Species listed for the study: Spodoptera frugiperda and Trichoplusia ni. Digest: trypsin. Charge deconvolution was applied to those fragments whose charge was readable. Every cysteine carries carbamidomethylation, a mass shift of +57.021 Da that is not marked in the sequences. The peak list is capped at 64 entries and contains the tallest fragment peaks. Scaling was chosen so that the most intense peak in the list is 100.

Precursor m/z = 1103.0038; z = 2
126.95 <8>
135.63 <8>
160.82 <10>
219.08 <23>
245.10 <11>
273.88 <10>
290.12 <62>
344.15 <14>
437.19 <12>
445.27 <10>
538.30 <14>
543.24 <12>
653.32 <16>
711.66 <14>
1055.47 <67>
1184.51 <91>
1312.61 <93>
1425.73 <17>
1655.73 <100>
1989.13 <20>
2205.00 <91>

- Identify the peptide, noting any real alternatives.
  {"SMAFIDDIKEGTEDDLYSR": "99%"}

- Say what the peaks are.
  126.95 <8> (unknown)
135.63 <8> (unknown)
160.82 <10> (unknown)
219.08 <23> (b2)
245.10 <11> (unknown)
273.88 <10> (unknown)
290.12 <62> (b3)
344.15 <14> (IDD internal)
437.19 <12> (b4)
445.27 <10> (unknown)
538.30 <14> (y4)
543.24 <12> (unknown)
653.32 <16> (y5)
711.66 <14> (unknown)
1055.47 <67> (y9)
1184.51 <91> (y10)
1312.61 <93> (y11)
1425.73 <17> (unknown)
1655.73 <100> (y14)
1989.13 <20> (unknown)
2205.00 <91> (precursor)